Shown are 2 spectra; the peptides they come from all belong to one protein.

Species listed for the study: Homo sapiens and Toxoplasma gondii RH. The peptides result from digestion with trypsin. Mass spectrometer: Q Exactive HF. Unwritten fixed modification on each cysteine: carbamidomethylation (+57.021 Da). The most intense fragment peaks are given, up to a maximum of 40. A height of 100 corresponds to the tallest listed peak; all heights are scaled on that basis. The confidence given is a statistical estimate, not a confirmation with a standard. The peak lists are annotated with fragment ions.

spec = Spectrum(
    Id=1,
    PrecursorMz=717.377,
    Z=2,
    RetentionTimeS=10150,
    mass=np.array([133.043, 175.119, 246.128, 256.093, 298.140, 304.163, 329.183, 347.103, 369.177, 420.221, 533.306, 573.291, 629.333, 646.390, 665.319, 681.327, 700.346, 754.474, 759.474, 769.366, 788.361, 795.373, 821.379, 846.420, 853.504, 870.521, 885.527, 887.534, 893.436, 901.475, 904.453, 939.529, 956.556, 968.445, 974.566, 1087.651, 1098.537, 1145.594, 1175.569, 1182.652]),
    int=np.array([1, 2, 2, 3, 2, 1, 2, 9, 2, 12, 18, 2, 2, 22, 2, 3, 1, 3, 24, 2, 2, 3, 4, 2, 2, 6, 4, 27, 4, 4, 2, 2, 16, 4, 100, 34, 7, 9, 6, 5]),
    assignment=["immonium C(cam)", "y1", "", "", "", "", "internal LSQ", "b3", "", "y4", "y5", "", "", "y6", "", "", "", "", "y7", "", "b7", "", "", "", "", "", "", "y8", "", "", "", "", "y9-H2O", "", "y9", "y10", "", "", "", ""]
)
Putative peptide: ADCLSQLILGTSR
Probability correct: 99%

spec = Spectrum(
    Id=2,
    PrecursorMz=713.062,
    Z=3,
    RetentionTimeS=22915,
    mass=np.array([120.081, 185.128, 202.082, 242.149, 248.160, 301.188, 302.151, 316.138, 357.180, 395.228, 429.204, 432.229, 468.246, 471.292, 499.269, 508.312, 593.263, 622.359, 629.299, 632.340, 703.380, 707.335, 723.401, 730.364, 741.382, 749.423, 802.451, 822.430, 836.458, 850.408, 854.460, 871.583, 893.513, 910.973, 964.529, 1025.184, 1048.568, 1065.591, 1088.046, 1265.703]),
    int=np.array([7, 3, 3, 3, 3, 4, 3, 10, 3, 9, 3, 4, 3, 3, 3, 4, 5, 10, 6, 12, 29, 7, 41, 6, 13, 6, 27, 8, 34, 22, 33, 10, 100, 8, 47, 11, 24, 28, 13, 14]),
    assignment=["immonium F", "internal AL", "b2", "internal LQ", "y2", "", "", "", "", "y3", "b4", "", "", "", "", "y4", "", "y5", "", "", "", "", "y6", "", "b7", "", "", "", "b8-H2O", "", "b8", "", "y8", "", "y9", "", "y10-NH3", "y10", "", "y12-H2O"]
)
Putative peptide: SNNLQALLFATAGLTNLFTK
Probability correct: 99%

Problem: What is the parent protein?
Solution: Exportin 7, putative (BN1205_053090, B9PYV2, Toxoplasma gondii).

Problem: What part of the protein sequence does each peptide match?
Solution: SNNLQALLFATAGLTNLFTK (54-73), ADCLSQLILGTSR (352-364).

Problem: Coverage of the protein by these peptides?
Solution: Residues covered: 33; residues in the protein: 1147; coverage: 3%.